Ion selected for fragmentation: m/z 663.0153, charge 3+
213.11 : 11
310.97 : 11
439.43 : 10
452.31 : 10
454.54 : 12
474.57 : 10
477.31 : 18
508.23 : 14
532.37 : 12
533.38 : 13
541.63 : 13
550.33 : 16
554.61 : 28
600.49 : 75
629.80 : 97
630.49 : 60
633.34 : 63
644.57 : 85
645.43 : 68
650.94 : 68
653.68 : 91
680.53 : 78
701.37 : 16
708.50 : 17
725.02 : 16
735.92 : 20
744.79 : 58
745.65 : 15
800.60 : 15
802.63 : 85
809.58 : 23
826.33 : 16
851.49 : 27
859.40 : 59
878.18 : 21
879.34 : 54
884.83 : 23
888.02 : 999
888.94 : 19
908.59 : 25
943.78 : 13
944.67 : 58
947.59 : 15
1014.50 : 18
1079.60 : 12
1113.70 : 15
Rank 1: VLGNDEPTTIDTANSK[Label:13C(6)15N(2)]PAK[Label:13C(6)15N(2)]
Confidence in the match: 99%
Modified residues: a heavy SILAC label on K16 and a heavy SILAC label on K19
Chemical formula: C71[13C]12H139N19[15N]4O32
Monoisotopic mass: 1986.0240 Da
Mass error: +0.0 ppm
Matched intensity: 53%
Cleavages seen: 6 of 18
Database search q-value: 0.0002
Source protein: Replication initiation control protein YabA (yabA, A6QEE0)
Organism: Staphylococcus aureus
Neutral mass: 1986.024 Da
Order not fixed by the main ion series: P7-K19
Interpreted peaks: 680.53 y13++, 744.79 y14++, 802.63 y15++, 859.40 y16++, 888.02 y17++, 944.67 y18++

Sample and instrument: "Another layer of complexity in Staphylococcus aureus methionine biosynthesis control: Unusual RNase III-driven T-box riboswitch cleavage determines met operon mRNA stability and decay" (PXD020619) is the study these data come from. This sample is of Staphylococcus aureus subsp. aureus str. Newman origin. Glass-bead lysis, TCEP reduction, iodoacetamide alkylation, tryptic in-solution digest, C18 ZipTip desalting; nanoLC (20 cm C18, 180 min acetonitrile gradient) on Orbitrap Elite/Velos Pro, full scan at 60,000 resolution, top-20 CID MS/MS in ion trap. Recorded for this sample: strain: Newman; material: cells; medium: chemically defined medium without methionine; treatment: methionine addition after methionine deprivation; dose: 10 mM methionine. Protease: trypsin. The fragment scans are low resolution (about ±0.5 m/z).